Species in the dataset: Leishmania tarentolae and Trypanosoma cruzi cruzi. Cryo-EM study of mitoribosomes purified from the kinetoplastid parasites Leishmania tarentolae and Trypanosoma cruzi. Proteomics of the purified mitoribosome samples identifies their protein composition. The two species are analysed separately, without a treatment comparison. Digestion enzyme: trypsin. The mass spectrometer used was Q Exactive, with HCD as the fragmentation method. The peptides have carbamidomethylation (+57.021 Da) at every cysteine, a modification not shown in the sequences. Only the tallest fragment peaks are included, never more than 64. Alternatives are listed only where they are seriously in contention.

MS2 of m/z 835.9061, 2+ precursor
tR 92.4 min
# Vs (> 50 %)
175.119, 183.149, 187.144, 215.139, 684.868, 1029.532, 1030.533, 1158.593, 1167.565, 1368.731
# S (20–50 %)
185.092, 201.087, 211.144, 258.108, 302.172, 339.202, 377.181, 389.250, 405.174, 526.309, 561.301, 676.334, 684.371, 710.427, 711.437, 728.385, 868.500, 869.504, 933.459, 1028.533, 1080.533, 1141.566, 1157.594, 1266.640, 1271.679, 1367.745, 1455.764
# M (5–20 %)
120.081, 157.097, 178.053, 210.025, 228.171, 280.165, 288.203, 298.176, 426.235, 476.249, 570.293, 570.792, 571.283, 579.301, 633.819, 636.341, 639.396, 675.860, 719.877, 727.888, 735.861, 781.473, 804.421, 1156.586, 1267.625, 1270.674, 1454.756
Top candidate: AEGFVSFEKDAVTDR, high
Modifications: none | Formula: C73H111N19O26 | Calculated mass: 1669.7948 Da | Explained intensity: 20% | Backbone bonds with an ion: 9 of 14 | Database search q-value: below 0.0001 | Protein: Uncharacterized protein (LtaPh_3001100, A0A640KMV1) | Position in protein: 105-119 | Protein's organism: Leishmania tarentolae | Residues whose order the peaks leave open: A1-E2, K9-D10, A11-D14
Marked peaks: immonium F at 120.081, y1 at 175.119, b2 at 201.087, b3 at 258.108, a4 at 377.181, b4 at 405.174, y5 at 561.301, y11^2 at 633.819, y13^2 at 735.861, y7 at 804.421, y8 at 933.459, y9 at 1080.533, y10 at 1167.565, y11 at 1266.640
Probably co-isolated: TLSPLQCSAALHTLR, 2+, precursor 834.45. Ions: b2 at 215.139, y2 at 288.203, b3 at 302.172, y3 at 389.250, y4 at 526.309, y5 at 639.396, y6 at 710.427, y7 at 781.473, y8 at 868.500, y9 at 1028.533, y10 at 1156.586